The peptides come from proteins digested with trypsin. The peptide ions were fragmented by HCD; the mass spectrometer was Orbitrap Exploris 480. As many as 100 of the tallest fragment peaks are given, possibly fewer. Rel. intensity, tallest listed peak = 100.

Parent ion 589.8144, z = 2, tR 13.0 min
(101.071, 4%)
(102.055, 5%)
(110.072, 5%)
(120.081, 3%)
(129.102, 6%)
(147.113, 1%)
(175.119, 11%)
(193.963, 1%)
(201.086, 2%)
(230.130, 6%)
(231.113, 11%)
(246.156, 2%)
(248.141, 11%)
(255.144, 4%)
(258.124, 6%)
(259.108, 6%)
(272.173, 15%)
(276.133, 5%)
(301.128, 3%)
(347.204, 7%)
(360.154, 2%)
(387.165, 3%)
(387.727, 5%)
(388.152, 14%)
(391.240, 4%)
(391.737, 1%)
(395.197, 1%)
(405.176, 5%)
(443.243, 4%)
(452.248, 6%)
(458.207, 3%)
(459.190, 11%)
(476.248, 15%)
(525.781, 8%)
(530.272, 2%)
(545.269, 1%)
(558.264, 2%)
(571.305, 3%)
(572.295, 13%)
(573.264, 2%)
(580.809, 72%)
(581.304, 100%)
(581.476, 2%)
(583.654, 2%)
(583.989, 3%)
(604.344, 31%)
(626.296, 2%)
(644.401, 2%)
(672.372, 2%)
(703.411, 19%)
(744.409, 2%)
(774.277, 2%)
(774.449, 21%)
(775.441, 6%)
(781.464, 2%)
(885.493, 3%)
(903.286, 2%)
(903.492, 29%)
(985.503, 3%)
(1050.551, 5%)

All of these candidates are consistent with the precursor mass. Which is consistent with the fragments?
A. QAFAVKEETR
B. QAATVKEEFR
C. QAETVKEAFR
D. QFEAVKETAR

Answer D: QFEAVKETAR.

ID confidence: confident
Annotated peaks:
parent-NH3²⁺	581.30
parent-H2O²⁺	580.81
y5	604.34
y8	903.49
y7	774.45
y6	703.41
y4	476.25
b3-NH3	388.15
y1	175.12
a2	248.14
b4-NH3	459.19
y9²⁺	525.78
y3	347.20
b2-NH3	259.11
y8²⁺	452.25
b2-H2O	258.12
b2	276.13
b3	405.18
y9	1050.55
immonium E	102.06
y7²⁺	387.73
a1	101.07
y8-H2O²⁺	443.24
y8-H2O	885.49
immonium F	120.08
b4-H2O	458.21
b3-H2O	387.17
internal-EA	201.09
b5-NH3	558.26
y2	246.16